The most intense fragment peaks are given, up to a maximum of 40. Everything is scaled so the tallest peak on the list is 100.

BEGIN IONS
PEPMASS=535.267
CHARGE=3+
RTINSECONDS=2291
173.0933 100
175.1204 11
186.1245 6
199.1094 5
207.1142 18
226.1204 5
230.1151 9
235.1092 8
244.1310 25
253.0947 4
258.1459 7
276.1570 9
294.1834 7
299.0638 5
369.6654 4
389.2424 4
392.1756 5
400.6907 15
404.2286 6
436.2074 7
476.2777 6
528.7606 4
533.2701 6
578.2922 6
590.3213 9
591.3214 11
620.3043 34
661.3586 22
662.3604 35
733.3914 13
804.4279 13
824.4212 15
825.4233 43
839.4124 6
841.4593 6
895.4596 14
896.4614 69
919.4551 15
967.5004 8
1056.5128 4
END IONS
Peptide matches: {"K(cam)NTFHDAISETQR": "80%", "(cam)-KNTFHDAISETQR": "5%", "other": "15%"}
Protein: Egg-specific protein (693022, Q17219) | Organism: Bombyx mori
Fragment ions under the best match: 175.1204 y(1), 392.1756 b(6)-17(2+), 400.6907 b(6)(2+), 404.2286 y(3), 436.2074 b(7)(2+), 528.7606 y(9)(2+), 533.2701 y(4), 620.3043 y(5), 733.3914 y(6), 804.4279 y(7), 919.4551 y(8), 1056.5128 y(9)

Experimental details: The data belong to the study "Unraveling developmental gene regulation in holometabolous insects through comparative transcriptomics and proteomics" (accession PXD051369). The biological material was derived from Bombyx mori. The digest was prepared with trypsin. Instrument: Orbitrap Exploris 480 (fragmentation by HCD).